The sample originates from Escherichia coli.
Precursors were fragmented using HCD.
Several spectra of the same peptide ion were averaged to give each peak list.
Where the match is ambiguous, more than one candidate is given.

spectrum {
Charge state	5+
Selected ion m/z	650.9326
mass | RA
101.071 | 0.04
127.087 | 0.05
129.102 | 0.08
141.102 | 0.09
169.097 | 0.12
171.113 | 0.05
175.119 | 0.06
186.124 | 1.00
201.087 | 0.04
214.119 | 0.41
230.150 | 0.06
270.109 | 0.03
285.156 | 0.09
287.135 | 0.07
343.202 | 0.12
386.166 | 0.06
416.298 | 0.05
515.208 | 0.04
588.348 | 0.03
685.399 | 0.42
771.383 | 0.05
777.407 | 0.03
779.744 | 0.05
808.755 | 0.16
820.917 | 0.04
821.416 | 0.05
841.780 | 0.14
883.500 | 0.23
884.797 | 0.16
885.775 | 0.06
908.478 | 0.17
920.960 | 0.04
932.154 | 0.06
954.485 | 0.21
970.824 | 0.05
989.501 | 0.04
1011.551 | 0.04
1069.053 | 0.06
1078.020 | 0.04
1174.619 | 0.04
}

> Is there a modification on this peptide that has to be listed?
No reportable modification.

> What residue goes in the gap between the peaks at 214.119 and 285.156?
A residue mass of 71.037, that of alanine (A), matches the observed gap of 71.037.

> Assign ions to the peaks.
186.124 = a2, 685.399 = y6, 214.119 = b2, 883.500 = y8, 954.485 = y17++, 908.478 = y25+++, 884.797 = y24+++, 808.755 = y22+++, 841.780 = y23+++, 343.202 = y6++, 285.156 = b3, 175.119 = y1, 1069.053 = y19++, 932.154 = y26+++, 230.150 = int TK, 171.113 = int VA, 416.298 = y3, 779.744 = y21+++, 1174.619 = y10, 101.071 = imm. Q, 201.087 = int AE, 989.501 = y28+++, 1011.551 = y9, 588.348 = y5, 270.109 = int PGD, 777.407 = y13++

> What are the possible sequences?
NVAGDAAEVSSITKPGAEIHEYQPTPGDIKR
Probability correct: 99%

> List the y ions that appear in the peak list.
y1, y3, y5, y6, y8, y9, y10, y13, y17, y19, y21, y22, y23, y24, y25, y26 and y28.

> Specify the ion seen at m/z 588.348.
The identity of the m/z 588.348 peak is y5: the last 5 residues (GDIKR), charge 1+.

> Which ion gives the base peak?
The ion observed at m/z 186.124 is a2. It represents the first 2 residues (NV), charge 1+, minus CO.